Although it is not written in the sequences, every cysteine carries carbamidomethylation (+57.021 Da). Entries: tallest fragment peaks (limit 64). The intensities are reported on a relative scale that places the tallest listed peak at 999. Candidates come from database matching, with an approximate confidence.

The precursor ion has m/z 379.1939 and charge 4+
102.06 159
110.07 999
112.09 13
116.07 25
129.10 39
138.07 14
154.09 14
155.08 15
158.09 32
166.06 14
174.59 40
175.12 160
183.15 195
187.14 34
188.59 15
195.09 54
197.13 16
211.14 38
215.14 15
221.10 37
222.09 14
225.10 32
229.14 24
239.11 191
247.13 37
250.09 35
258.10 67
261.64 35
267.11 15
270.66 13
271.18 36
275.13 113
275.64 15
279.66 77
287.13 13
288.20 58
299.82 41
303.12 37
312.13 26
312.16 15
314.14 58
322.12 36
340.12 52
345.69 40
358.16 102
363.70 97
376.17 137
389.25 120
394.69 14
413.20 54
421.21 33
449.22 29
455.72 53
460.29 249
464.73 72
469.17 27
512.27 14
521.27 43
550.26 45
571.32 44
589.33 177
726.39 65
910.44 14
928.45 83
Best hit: THHPLSDHEATLR, 0.50; or THHPISDHEATLR, 0.50
Leucine and isoleucine cannot be told apart here.
Observed mass: 1512.746 Da
Fragment ions for the leading candidate: immonium E 102.06, immonium H 110.07, immonium R-NH3 112.09, y(1)-NH3 158.09, y(1) 175.12, int PL-CO 183.15, int TL-CO 187.14, b(3)++ 188.59, int TL-H2O 197.13, int PL 211.14, int TL 215.14, b(2)-H2O 221.10, b(2) 239.11, int HH-CO 247.13, int HE 267.11, y(2)-NH3 271.18, int HH 275.13, y(2) 288.20, int SDH-H2O 322.12, int SDH 340.12, b(3)-H2O 358.16, y(6)++ 363.70, b(3) 376.17, y(3) 389.25, b(7)++ 394.69, int PLSD 413.20, y(7)++ 421.21, y(8)-H2O++ 455.72, y(4) 460.29, y(8)++ 464.73, int SDHE 469.17, y(9)-H2O++ 512.27, y(9)++ 521.27, int PLSDH 550.26, y(5)-H2O 571.32, y(5) 589.33, y(6) 726.39, y(8)-H2O 910.44, y(8) 928.45

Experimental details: The sample material stems from Homo sapiens. Experimental condition: strain: EBV-transformed B-lymphoblastoid cell line; material: cells; medium: RPMI with 10% fetal calf serum; extract: HLA-DQ bound peptides, anti-DQ affinity purification and acid elution; method: nano-LC C18, Q Exactive data-dependent acquisition, positive mode. Precursors were fragmented using HCD.